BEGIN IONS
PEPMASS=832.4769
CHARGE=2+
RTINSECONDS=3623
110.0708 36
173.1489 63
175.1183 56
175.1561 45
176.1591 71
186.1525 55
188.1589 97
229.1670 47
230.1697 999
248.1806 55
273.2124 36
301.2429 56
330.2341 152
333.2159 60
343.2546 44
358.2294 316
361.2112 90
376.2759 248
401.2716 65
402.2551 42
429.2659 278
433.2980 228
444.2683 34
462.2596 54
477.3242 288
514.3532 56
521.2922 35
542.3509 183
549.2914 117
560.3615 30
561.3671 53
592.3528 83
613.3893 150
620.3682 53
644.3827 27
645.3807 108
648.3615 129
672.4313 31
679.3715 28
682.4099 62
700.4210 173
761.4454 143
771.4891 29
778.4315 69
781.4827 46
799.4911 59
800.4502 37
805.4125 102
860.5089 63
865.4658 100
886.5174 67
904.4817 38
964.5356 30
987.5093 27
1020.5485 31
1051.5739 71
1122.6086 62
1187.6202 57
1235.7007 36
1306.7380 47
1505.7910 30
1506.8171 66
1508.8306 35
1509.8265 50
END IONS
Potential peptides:
1) (tmt)-QALASVSWDTK(tmt) - 99%
Modified residues: a TMT 6/10/11-plex tag on the N-terminus and a TMT 6/10/11-plex tag on K11
Precursor error: +2.8 ppm
Explained intensity: 60%
Bonds covered: 10 of 10
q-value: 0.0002
Measured neutral mass: 1662.939 Da
Fragment assignments: intact tag = 230.1697 | b1+ = 358.2294 | y2+ = 477.3242 | b2+ = 429.2659 | y1+ = 376.2759 | b3+ = 542.3509 | b5+ = 700.4210 | a1+ = 330.2341 | b4+ = 613.3893 | y5+ = 865.4658 | y3+ = 592.3528 | y7+ = 1051.5739 | y4+ = 778.4315 | b7+ = 886.5174 | a2+ = 401.2716 | b5-H2O+ = 682.4099 | y8+ = 1122.6086 | b6+ = 799.4911 | b9+ = 1187.6202 | a3+ = 514.3532 | y10+ = 1306.7380 | b6-H2O+ = 781.4827 | y9+ = 1235.7007 | y6+ = 964.5356

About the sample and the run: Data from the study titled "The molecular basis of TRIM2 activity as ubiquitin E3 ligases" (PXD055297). The study's record names Homo sapiens and Mus musculus. Experimental condition: method: TMT isobaric labelling, high pH reversed-phase fractionation, nanoLC-MS/MS DDA; fraction: fraction 3. Protease for the digest: trypsin. Precursors were fragmented using HCD.